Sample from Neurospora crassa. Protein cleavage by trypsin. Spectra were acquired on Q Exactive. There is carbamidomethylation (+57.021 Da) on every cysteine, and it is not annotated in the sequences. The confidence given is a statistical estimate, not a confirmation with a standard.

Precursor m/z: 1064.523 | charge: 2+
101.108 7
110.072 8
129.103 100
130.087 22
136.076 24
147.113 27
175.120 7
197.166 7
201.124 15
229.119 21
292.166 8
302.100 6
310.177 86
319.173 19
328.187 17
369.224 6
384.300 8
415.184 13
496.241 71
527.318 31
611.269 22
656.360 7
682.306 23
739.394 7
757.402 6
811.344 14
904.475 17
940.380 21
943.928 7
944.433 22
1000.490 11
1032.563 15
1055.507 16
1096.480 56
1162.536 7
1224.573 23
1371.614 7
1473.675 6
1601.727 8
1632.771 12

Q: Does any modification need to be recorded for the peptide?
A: None to report.

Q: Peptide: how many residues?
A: Length: 19 residues.

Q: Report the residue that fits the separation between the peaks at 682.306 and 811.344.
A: Between the peaks lies a gap of 129.038, matching glutamate (E), for which the residue mass is 129.043.

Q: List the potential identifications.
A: KLGLDETFKGVEEADGEYK
Match probability: 99%

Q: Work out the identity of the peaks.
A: y1 +K 147.113, y2 +Y 310.177, y4 +GE 496.241, y5 +D 611.269, y6 +A 682.306, y7 +E 811.344, y8 +E 940.380, y10 +GV 1096.480, y11 +K 1224.573, y14 +ETF 1601.727, y17++ +GLD 943.928, y18++ +L 1000.490, b5 527.318, b6 +E 656.360, b7 +T 757.402, b8 +F 904.475, b9 +K 1032.563, y1-H2O 129.103, y1-NH3 130.087, y2-H2O 292.166, b7-H2O 739.394, a1 101.108, p-H2O++ 1055.507, int. LD-CO 201.124, int. LD 229.119, int. DGE 302.100, int. GLDE 415.184, immonium Y 136.076